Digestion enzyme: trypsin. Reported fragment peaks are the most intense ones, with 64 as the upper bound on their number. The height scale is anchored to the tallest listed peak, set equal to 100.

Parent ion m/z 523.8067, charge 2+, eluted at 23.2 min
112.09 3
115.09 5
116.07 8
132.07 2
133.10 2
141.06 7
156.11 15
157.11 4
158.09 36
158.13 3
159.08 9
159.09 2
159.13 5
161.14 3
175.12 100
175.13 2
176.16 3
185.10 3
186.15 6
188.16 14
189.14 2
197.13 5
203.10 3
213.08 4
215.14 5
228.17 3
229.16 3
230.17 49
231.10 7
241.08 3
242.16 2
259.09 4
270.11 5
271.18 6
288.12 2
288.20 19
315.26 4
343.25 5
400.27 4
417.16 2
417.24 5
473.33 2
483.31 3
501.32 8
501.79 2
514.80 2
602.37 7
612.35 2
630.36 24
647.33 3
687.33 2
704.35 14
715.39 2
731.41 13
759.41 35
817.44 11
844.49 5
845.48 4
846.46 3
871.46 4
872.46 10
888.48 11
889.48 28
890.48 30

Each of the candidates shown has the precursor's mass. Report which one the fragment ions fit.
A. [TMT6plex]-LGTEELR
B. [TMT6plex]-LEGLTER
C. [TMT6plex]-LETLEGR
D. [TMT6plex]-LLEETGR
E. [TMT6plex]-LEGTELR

Candidate A: [TMT6plex]-LGTEELR. The b and y ions that match come to 10 for A, 3 for B, 3 for C, 3 for D and 7 for E.

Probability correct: 0.99
Fragment matches: 175.12 = y1 | 230.17 = intact tag | 158.09 = y1-NH3 | 759.41 = b5 | 630.36 = b4 | 288.20 = y2 | 704.35 = y6 | 731.41 = a5 | 159.08 = internal-GT | 501.32 = b3 | 141.06 = internal-GT-H2O | 602.37 = a4 | 231.10 = internal-TE | 271.18 = y2-NH3 | 343.25 = b1 | 270.11 = internal-GTE-H2O | 417.24 = y3 | 259.09 = internal-EE | 315.26 = a1 | 400.27 = b2 | 213.08 = internal-TE-H2O | 241.08 = internal-EE-H2O | 203.10 = internal-TE-CO | 112.09 = R-NH3 immonium | 483.31 = b3-H2O | 647.33 = y5 | 473.33 = a3 | 417.16 = internal-GTEE | 514.80 = precursor-H2O++ | 687.33 = y6-NH3 | 612.35 = b4-H2O | 288.12 = internal-GTE | 159.09 = y1-NH3 iso1